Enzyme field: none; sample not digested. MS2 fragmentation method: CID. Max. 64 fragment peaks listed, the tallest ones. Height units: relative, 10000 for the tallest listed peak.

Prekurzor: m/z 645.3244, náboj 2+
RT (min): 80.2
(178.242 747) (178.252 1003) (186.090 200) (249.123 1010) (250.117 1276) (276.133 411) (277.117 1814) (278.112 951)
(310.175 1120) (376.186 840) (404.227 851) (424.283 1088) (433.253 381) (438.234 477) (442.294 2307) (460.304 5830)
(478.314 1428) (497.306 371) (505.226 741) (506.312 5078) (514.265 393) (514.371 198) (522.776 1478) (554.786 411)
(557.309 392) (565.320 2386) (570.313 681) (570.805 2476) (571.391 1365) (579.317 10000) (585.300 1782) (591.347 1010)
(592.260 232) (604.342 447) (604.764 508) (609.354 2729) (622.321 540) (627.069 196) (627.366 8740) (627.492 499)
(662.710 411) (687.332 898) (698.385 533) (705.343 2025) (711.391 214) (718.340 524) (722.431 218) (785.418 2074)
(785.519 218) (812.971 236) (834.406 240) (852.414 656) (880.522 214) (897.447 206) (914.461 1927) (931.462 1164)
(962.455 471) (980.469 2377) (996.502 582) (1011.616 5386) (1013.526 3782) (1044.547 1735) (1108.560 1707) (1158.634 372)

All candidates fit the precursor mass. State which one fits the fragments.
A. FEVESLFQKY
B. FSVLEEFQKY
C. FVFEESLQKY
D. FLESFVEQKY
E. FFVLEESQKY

A fits best. Matching b and y ions: 16 for A, 8 for B, 6 for C, 6 for D and 6 for E.

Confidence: 99%
Labelled peaks:
  310.18 y2
  438.23 y3
  585.30 y4
  698.39 y5
  785.42 y6
  914.46 y7
  1013.53 y8
  277.12 b2
  376.19 b3
  505.23 b4
  592.26 b5
  705.34 b6
  852.41 b7
  980.47 b8
  1108.56 b9
  554.79 b9^2+
  996.50 y8-NH3
  687.33 b6-H2O
  834.41 b7-H2O
  962.46 b8-H2O
  249.12 a2
  404.23 int(FQK)
Likely co-fragmented peptide: NYPETLGRLLI, 2+, precursor 644.87. Ions: b2 278.11, y4 514.37, y5 571.39, b6 718.34, y7 785.52, b8 931.46, y9 1011.62, b9 1044.55